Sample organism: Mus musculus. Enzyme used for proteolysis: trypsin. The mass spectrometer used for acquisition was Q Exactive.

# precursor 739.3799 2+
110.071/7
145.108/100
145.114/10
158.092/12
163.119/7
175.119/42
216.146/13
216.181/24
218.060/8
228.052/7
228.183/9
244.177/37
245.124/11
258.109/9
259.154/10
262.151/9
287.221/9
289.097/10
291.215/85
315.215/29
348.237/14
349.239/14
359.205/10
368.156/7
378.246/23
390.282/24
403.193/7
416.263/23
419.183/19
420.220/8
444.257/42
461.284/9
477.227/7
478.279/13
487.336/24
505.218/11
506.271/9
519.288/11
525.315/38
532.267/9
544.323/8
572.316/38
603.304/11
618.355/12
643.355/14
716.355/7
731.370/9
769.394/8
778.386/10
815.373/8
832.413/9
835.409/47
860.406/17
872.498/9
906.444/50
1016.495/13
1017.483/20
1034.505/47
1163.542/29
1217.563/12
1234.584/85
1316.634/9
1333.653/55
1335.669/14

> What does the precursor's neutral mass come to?
1476.745 Da. Working: subtract the proton mass 1.00728 from the m/z, then multiply by 2.

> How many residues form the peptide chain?
The peptide is 13 residues long.

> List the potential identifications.
- [iTRAQ4plex]-VAEQAGC[Carbamidomethyl]VVSASR [secure]

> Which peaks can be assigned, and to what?
| m/z | ion |
|---|---|
| 175.119 | y1 |
| 262.151 | y2 |
| 420.220 | y4 |
| 519.288 | y5 |
| 618.355 | y6 |
| 778.386 | y7 |
| 835.409 | y8 |
| 906.444 | y9 |
| 1034.505 | y10 |
| 1163.542 | y11 |
| 1234.584 | y12 |
| 244.177 | b1 |
| 315.215 | b2 |
| 444.257 | b3 |
| 572.316 | b4 |
| 643.355 | b5 |
| 860.406 | b7 |
| 158.092 | y1-NH3 |
| 245.124 | y2-NH3 |
| 403.193 | y4-NH3 |
| 1016.495 | y10-H2O |
| 1017.483 | y10-NH3 |
| 1217.563 | y12-NH3 |
| 216.181 | a1 |
| 287.221 | a2 |
| 416.263 | a3 |
| 544.323 | a4 |
| 832.413 | a7 |
| 218.060 | internal GC[Carbamidomethyl] |
| 258.109 | internal EQ |
| 289.097 | internal AGC[Carbamidomethyl] |
| 145.108 | whole tag |